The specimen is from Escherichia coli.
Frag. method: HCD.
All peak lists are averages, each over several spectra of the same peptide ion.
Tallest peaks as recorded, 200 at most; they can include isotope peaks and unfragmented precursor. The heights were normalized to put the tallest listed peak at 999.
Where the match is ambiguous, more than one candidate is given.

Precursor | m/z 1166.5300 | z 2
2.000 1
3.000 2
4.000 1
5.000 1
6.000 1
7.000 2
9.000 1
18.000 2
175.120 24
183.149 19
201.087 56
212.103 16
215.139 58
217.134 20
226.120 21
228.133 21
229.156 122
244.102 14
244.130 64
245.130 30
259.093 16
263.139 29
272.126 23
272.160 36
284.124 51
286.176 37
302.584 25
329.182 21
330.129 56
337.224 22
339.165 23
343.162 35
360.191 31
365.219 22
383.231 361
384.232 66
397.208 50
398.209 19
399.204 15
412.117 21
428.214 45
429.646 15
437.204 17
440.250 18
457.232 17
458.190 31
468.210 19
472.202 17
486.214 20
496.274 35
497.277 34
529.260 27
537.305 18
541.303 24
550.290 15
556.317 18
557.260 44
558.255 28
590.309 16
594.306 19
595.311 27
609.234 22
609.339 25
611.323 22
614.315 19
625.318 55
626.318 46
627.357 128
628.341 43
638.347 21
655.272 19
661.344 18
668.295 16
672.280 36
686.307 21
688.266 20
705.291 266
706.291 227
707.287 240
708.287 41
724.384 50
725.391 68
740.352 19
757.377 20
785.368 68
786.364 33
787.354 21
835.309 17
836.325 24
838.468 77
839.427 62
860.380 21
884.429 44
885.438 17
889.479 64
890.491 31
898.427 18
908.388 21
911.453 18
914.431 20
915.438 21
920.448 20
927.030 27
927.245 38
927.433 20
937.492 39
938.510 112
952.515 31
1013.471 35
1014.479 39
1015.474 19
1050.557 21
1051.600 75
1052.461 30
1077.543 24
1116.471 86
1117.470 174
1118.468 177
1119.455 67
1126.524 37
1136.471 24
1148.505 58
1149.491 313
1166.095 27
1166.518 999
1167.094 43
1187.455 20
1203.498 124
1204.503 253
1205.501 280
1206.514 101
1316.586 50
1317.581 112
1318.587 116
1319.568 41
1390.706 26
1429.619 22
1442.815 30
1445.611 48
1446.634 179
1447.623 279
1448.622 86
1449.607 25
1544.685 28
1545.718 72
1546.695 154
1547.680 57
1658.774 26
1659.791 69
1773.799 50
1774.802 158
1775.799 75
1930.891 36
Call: AEEAGVDLVEISPNAE(+79.97)PPVC(+57.02)R
Certainty: 90%
Molecular formula: C95H155N26O38PS
Calculated monoisotopic mass: 2331.0454 Da
Bond coverage: 13 of 20
Protein match: Translation initiation factor IF-3 (infC, P0A707)
Species: Escherichia coli
Stretches of unproven order: A1-E2, A4-G5, P13-N14, A15-E16, P17-C20
Annotation: 175.12 is y(1) | 201.09 is b(2) | 330.13 is b(3) | 458.19 is b(5) | 529.26 is a(6) | 557.26 is b(6) | 558.26 is b(6) 13C | 628.34 is y(5) | 672.28 is b(7) | 757.38 is a(8) | 785.37 is b(8) | 786.36 is b(8) 13C | 787.35 is b(8) 13C2 | 884.43 is b(9) | 885.44 is b(9) 13C | 908.39 is y(7) | 1013.47 is b(10) | 1014.48 is b(10) 13C | 1015.47 is b(10) 13C2 | 1119.46 is y(9) | 1126.52 is b(11) | 1166.52 is p(2+) | 1319.57 is y(11)